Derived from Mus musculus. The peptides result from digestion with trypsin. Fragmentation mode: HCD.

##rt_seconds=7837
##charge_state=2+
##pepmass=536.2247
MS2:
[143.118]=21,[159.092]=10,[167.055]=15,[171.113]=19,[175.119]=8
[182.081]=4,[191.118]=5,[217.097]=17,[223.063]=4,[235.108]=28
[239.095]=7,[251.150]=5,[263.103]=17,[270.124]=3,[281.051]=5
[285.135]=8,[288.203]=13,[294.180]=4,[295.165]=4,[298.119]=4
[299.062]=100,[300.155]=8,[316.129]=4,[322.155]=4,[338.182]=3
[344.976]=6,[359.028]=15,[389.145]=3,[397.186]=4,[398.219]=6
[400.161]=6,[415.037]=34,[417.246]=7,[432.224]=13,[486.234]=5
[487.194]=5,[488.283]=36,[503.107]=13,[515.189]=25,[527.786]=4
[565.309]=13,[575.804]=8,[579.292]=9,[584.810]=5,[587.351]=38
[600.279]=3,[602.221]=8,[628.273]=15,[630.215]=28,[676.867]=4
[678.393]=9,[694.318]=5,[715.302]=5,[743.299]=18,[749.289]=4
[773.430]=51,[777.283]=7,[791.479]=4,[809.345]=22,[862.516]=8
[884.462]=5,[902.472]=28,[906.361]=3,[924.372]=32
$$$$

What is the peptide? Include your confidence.
#1 FDDDFHIY [almost certain]

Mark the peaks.
182.081 → y1
235.108 → a2
263.103 → b2
295.165 → y2
389.145 → b6(2+)
432.224 → y3
579.292 → y4
694.318 → y5
749.289 → a6
777.283 → b6
809.345 → y6
906.361 → y7-18
924.372 → y7

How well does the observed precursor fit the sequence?
Calculation gives m/z 536.2245, hence an error of +0.3 ppm.

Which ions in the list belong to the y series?
y1, y2, y3, y4, y5, y6 and y7.

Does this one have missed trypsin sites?
Zero missed sites.